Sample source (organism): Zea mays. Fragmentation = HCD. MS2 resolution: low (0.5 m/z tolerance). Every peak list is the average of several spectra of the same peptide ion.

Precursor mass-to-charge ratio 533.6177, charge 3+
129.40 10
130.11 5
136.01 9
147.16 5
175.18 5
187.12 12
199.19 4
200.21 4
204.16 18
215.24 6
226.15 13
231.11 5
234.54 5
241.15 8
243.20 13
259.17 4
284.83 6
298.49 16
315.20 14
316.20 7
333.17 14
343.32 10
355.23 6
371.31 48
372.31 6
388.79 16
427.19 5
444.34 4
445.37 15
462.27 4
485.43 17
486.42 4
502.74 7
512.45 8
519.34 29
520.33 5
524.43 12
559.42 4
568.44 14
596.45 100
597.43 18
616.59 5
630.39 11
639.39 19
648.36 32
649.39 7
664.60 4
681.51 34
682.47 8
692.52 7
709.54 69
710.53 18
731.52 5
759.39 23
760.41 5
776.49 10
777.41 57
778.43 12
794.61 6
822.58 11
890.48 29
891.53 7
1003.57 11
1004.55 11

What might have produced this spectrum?
RTIPQLLEEGEEGK
Probability correct: 0.99

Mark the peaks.
y1 (147.16) | y2 (204.16) | y3 (333.17) | y4 (462.27) | y5 (519.34) | y6 (648.36) | y7 (777.41) | y8 (890.48) | y9 (1003.57) | b3 (371.31) | b5 (596.45) | b6 (709.54) | b7 (822.58) | y2-NH3 (187.12) | y3-H2O (315.20) | y4-H2O (444.34) | y6-H2O (630.39) | y7-H2O (759.39) | b2-NH3 (241.15) | b6-NH3 (692.52) | a3 (343.32) | a5 (568.44) | a6 (681.51) | b3 isotope (372.31) | y5 isotope (520.33) | b5 isotope (597.43) | y6 isotope (649.39) | b6 isotope (710.53) | y7 isotope (778.43) | y8 isotope (891.53)

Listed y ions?
y1, y2, y3, y4, y5, y6, y7, y8 and y9.

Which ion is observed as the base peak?
Ion b5 is the peak at m/z 596.45: the first 5 residues (RTIPQ), charge 1+.

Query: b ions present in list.
b3, b5, b6 and b7.

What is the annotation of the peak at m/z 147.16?
It is y1 at m/z 147.16: the last residue (K), charge 1+.